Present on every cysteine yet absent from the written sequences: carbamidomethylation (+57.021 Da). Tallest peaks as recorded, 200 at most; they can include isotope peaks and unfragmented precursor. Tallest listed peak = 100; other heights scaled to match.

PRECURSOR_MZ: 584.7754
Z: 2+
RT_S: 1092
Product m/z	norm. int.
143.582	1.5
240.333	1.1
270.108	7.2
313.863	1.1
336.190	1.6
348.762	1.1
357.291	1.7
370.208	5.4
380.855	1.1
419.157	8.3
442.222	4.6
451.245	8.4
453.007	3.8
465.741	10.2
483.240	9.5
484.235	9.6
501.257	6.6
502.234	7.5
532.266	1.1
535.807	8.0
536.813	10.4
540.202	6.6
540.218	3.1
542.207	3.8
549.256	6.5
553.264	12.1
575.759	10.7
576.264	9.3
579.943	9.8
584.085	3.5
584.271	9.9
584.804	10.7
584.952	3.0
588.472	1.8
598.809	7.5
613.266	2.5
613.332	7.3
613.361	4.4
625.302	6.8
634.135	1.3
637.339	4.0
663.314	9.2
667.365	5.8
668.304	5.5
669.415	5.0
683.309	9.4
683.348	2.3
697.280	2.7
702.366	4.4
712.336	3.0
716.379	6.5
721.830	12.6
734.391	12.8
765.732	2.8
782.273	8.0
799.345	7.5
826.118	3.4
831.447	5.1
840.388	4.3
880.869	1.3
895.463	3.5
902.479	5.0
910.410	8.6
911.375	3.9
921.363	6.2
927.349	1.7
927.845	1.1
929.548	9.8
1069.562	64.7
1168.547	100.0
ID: AGLQMKS(+79.97)PEK
Certainty: 0.90
Not ruled out: none found
Elemental formula: C46H82N13O18PS; Calculated mass: 1167.5359 Da; Precursor mass error: +0.3 ppm; Share of listed intensity explained: 31%; From protein: Pygopus homolog 2 (PYGO2, Q9BRQ0); Species: Homo sapiens
Ion assignments:
y4: 540.202
y5: 668.304
y6: 799.345
y9^2: 549.256
b4: 370.208
b5: 501.257
y4-98: 442.222
b5-18: 483.240
parent-18^2: 575.759
parent: 1168.547
parent-18^2 M+1: 576.264

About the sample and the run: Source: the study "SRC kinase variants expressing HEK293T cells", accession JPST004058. The analysed material came from Homo sapiens. The sample: strain: HEK293T; material: cell lysate; extract: TiO2 phosphopeptide enrichment. Protein cleavage by trypsin.